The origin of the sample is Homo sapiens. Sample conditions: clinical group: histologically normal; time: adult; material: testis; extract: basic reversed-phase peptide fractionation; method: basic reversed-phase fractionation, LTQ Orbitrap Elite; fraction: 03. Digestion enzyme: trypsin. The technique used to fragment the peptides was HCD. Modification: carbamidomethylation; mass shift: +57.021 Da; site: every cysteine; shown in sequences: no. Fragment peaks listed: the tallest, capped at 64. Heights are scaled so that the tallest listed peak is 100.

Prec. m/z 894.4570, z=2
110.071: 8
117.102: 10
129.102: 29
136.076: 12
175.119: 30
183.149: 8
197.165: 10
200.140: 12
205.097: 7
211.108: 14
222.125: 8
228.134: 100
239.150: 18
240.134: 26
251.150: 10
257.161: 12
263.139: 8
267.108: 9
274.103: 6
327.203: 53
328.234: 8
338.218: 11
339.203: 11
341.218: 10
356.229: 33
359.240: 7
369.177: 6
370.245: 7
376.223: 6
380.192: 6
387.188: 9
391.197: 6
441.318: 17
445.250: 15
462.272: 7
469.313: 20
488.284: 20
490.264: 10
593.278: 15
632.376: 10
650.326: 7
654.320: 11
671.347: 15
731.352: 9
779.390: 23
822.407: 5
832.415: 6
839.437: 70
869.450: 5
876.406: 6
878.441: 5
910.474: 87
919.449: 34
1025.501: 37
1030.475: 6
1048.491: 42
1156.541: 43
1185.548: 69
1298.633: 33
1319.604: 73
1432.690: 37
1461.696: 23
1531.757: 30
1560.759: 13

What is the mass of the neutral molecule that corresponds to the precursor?
Result 1786.899 Da; calc: (m/z − 1.00728) × 2.

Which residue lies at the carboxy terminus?
Arginine (R)

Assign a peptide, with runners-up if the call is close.
KQVIYMDAPAPENGVR
ID confidence: almost certain

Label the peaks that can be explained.
136.076 (immonium Y), 175.119 (y1+), 200.140 (internal QV-CO), 228.134 (internal QV), 239.150 (b2-H2O+), 240.134 (b2-NH3+), 257.161 (b2+), 328.234 (a3+), 338.218 (b3-H2O+), 339.203 (b3-NH3+), 341.218 (internal QVI), 356.229 (b3+), 376.223 (internal VIY), 441.318 (a4+), 445.250 (y4+), 469.313 (b4+), 632.376 (b5+), 654.320 (y6-NH3+), 671.347 (y6+), 822.407 (y8-NH3+), 839.437 (y8+), 878.441 (b7+), 910.474 (y9+), 1025.501 (y10+), 1156.541 (y11+), 1319.604 (y12+), 1432.690 (y13+), 1531.757 (y14+)

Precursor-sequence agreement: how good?
The calculated m/z comes out at 894.4591, for an error of -2.3 ppm.

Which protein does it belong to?
Laminin subunit alpha-1 (LAMA1, P25391), residues 1267 to 1282.

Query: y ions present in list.
y1, y4, y6, y8, y9, y10, y11, y12, y13 and y14.